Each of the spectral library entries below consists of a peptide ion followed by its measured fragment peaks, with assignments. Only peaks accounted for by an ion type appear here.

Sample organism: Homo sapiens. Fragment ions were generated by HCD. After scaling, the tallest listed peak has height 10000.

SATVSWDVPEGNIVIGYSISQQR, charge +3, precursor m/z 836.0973
  mass 136.076, RelativeIntensity 1592, annotation imm. Y
  mass 175.120, RelativeIntensity 1779, annotation y1
  mass 242.114, RelativeIntensity 1142, annotation b3-H2O
  mass 341.183, RelativeIntensity 1376, annotation b4-H2O
  mass 398.169, RelativeIntensity 1378, annotation internal PEGN
  mass 431.237, RelativeIntensity 975, annotation y3
  mass 518.270, RelativeIntensity 1741, annotation y4
  mass 610.326, RelativeIntensity 1865, annotation internal PEGNIV
  mass 631.356, RelativeIntensity 1588, annotation y5
  mass 718.390, RelativeIntensity 4214, annotation y6
  mass 846.401, RelativeIntensity 1277, annotation b8
  mass 881.452, RelativeIntensity 4243, annotation y7
  mass 938.474, RelativeIntensity 10000, annotation y8
  mass 1051.559, RelativeIntensity 9463, annotation y9
  mass 1150.635, RelativeIntensity 3213, annotation y10
  mass 1243.567, RelativeIntensity 1262, annotation b12
Confidence: 99%

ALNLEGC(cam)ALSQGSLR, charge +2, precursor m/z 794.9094
  mass 101.071, RelativeIntensity 334, annotation imm. Q
  mass 102.055, RelativeIntensity 598, annotation imm. E
  mass 157.133, RelativeIntensity 3457, annotation a2
  mass 158.092, RelativeIntensity 357, annotation y1-NH3
  mass 175.119, RelativeIntensity 2045, annotation y1
  mass 183.113, RelativeIntensity 644, annotation internal LS-H2O
  mass 185.128, RelativeIntensity 3320, annotation b2
  mass 200.139, RelativeIntensity 2383, annotation internal LN-CO
  mass 201.123, RelativeIntensity 489, annotation internal LS
  mass 228.134, RelativeIntensity 3235, annotation internal LN
  mass 243.134, RelativeIntensity 502, annotation internal LE
  mass 288.203, RelativeIntensity 389, annotation y2
  mass 299.171, RelativeIntensity 7036, annotation b3
  mass 300.154, RelativeIntensity 413, annotation internal LEG
  mass 341.219, RelativeIntensity 369, annotation internal LNL
  mass 357.177, RelativeIntensity 1153, annotation internal NLE
  mass 375.236, RelativeIntensity 414, annotation y3
  mass 384.261, RelativeIntensity 660, annotation a4
  mass 412.258, RelativeIntensity 884, annotation b4
  mass 432.256, RelativeIntensity 1888, annotation y4
  mass 524.270, RelativeIntensity 323, annotation b5-NH3
  mass 541.295, RelativeIntensity 406, annotation b5
  mass 560.319, RelativeIntensity 1046, annotation y5
  mass 630.321, RelativeIntensity 323, annotation y6-NH3
  mass 647.346, RelativeIntensity 4006, annotation y6
  mass 760.431, RelativeIntensity 2510, annotation y7
  mass 831.469, RelativeIntensity 2344, annotation y8
  mass 991.498, RelativeIntensity 2117, annotation y9
  mass 1048.519, RelativeIntensity 10000, annotation y10
  mass 1159.551, RelativeIntensity 521, annotation y11-H2O
  mass 1177.562, RelativeIntensity 5596, annotation y11
  mass 1290.645, RelativeIntensity 1472, annotation y12
  mass 1404.689, RelativeIntensity 621, annotation y13
Confidence: 99%

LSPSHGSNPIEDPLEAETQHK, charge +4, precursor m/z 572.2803
  mass 110.072, RelativeIntensity 758, annotation imm. H
  mass 129.103, RelativeIntensity 742, annotation y1-H2O
  mass 147.113, RelativeIntensity 626, annotation y1
  mass 173.128, RelativeIntensity 6827, annotation a2
  mass 183.149, RelativeIntensity 3144, annotation internal PI-CO
  mass 201.123, RelativeIntensity 5067, annotation b2
  mass 211.145, RelativeIntensity 2178, annotation internal PI
  mass 266.161, RelativeIntensity 676, annotation y2-H2O
  mass 284.172, RelativeIntensity 1740, annotation y2
  mass 340.187, RelativeIntensity 2211, annotation internal PIE
  mass 439.211, RelativeIntensity 803, annotation b9(2+)
  mass 455.212, RelativeIntensity 1997, annotation internal PIED
  mass 513.279, RelativeIntensity 1657, annotation y4
  mass 526.773, RelativeIntensity 10000, annotation y9(2+)
  mass 580.245, RelativeIntensity 3959, annotation internal PSHGSN
  mass 584.283, RelativeIntensity 799, annotation y10(2+)
  mass 634.645, RelativeIntensity 588, annotation y17(3+)
  mass 639.804, RelativeIntensity 796, annotation y11-H2O(2+)
  mass 642.320, RelativeIntensity 1601, annotation y5
  mass 648.808, RelativeIntensity 2485, annotation y11(2+)
  mass 695.998, RelativeIntensity 703, annotation y19(3+)
  mass 696.335, RelativeIntensity 2467, annotation y6-NH3
  mass 705.347, RelativeIntensity 687, annotation y12(2+)
  mass 713.357, RelativeIntensity 6462, annotation y6
  mass 780.359, RelativeIntensity 3521, annotation b8
  mass 824.393, RelativeIntensity 1562, annotation y7-H2O
  mass 842.400, RelativeIntensity 6520, annotation y7
  mass 882.932, RelativeIntensity 603, annotation y16(2+)
  mass 955.497, RelativeIntensity 1581, annotation y8
  mass 1034.474, RelativeIntensity 2155, annotation y19-H2O(2+)
  mass 1052.538, RelativeIntensity 4527, annotation y9
  mass 1167.570, RelativeIntensity 2242, annotation y10
  mass 1296.619, RelativeIntensity 1514, annotation y11
Confidence: 99%